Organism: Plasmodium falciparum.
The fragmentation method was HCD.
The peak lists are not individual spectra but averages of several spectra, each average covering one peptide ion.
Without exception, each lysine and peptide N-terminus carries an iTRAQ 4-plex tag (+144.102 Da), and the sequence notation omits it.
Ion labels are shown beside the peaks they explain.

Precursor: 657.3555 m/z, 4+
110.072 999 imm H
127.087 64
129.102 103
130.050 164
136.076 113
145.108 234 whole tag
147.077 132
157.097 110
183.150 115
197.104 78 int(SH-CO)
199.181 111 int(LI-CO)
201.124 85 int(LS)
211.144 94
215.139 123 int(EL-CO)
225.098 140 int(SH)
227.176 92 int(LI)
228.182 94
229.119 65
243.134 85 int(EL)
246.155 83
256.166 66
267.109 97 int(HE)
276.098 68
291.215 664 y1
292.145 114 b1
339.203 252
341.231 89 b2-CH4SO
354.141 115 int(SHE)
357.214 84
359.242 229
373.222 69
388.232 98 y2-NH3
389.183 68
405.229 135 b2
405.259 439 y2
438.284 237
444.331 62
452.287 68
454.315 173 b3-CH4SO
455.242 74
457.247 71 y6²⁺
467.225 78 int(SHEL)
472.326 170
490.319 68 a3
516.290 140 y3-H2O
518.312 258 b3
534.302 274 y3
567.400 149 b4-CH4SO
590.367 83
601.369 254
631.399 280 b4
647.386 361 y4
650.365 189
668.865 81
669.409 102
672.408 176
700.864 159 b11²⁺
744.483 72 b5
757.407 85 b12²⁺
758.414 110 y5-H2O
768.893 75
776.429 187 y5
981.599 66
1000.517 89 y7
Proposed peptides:
* M[+15.9949]LILLSTDSHELLSHELENK | 99%
Matched intensity: 63%